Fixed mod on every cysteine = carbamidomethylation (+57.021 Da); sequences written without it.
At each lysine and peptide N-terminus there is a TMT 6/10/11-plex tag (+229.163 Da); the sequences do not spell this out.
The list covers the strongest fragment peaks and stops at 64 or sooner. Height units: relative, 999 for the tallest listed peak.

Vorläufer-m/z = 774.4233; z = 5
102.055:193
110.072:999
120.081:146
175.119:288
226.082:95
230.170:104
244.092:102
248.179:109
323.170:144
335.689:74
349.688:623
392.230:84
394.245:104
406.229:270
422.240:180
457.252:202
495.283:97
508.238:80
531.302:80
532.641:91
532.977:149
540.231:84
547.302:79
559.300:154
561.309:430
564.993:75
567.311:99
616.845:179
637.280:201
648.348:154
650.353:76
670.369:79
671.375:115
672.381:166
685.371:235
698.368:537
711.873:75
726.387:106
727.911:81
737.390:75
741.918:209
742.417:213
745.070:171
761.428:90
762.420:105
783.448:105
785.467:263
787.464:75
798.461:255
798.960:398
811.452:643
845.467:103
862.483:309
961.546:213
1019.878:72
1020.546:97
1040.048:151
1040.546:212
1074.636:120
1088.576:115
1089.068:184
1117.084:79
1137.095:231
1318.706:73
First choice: TTEHIPPQVHLLPPPSEELALNELVTLTCLVR with a sodium ion in place of a proton (+21.982 Da); the site is not settled
How sure: fairly high, 90%
Measured neutral mass: 3867.080 Da
Fragment ions:
- imm(E), 102.055
- imm(H), 110.072
- y1, 175.119
- int(NE-H2O), 226.082
- intact tag, 230.170
- int(NE), 244.092
- int(PPQ), 323.170
- b4++, 349.688
- b5++, 406.229
- int(PPQV), 422.240
- b10+++, 457.252
- int(PPPSE), 508.238
- b12+++, 532.641
- b12+++ 13C, 532.977
- y4, 547.302
- int(PPQVH), 559.300
- b3, 561.309
- b13+++, 564.993
- b8++, 567.311
- b9++, 616.845
- y5, 648.348
- y11-H2O++, 650.353
- a4, 670.369
- int(PPQVHL), 672.381
- b10++, 685.371
- b4, 698.368
- b11++, 741.918
- y13-H2O++, 742.417
- y6, 761.428
- b12++, 798.461
- y14-H2O++, 798.960
- b5, 811.452
- y7, 862.483
- y8, 961.546
- y27+++, 1019.878
- y18++, 1040.048
- y18++ 13C, 1040.546
- y9, 1074.636
- y19++, 1088.576
- y19++ 13C, 1089.068
- y20++, 1137.095
- y23++, 1318.706

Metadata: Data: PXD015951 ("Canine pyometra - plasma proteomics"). Sample species: Canis lupus familiaris. Plasma proteome profiles of dogs with pyometra, a uterine inflammatory disease from secondary bacterial infection, were compared with clinically healthy dogs. Six healthy and six affected bitches were analysed with TMT sixplex labelling, with a pooled internal standard in each set. Recorded for this sample: material: blood plasma. Proteolysis was carried out with trypsin. The data come from Q Exactive Plus.